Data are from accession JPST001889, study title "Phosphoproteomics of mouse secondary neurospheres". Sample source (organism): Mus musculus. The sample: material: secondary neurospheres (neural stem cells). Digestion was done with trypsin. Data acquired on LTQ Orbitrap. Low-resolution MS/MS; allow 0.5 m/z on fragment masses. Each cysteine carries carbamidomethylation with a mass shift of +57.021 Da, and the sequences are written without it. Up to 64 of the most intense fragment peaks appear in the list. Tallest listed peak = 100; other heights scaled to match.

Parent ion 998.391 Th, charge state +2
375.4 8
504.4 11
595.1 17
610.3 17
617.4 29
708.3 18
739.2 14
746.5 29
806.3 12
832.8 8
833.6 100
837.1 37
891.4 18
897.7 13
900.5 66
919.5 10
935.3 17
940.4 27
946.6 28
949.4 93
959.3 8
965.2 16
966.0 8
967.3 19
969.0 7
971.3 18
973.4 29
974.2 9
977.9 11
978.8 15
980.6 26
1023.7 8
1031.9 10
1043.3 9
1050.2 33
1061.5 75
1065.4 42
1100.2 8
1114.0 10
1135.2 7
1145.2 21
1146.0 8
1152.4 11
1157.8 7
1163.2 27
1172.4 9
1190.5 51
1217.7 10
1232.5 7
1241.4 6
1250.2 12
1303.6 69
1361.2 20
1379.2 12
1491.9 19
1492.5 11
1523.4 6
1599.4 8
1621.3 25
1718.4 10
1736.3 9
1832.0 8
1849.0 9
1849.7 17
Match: NDS(ph)S(ph)ELEDLSELEDLK, 99%
Molecular formula: C75H124N18O41P2
Explained intensity: 63%
Bonds covered: 11 of 15
Protein match: SWI/SNF-related matrix-associated actin-dependent regulator of chromatin subfamily A containing DEAD/H box 1 (Smarcad1, Q04692)
Taxon: Mus musculus
Observed mass: 1994.767 Da
Marked peaks: 504.4: y4+ | 595.1: b5-H3PO4+ | 617.4: y5+ | 746.5: y6+ | 806.3: b6+ | 833.6: y7+ | 837.1: b7-H3PO4+ | 935.3: b7+ | 946.6: y8+ | 949.4: precursor-H3PO4++ | 1050.2: b8+ | 1061.5: y9+ | 1065.4: b9-H3PO4+ | 1135.2: a9+ | 1145.2: b9-H2O+ | 1146.0: b9-H2O+ M+1 | 1152.4: b10-H3PO4+ | 1163.2: b9+ | 1172.4: y10-H2O+ | 1190.5: y10+ | 1232.5: b10-H2O+ | 1250.2: b10+ | 1303.6: y11+ | 1379.2: b11+ | 1492.5: b12+ | 1523.4: b13-H3PO4+ | 1599.4: y13+ | 1621.3: b13+ | 1718.4: b14-H2O+ | 1849.7: b15+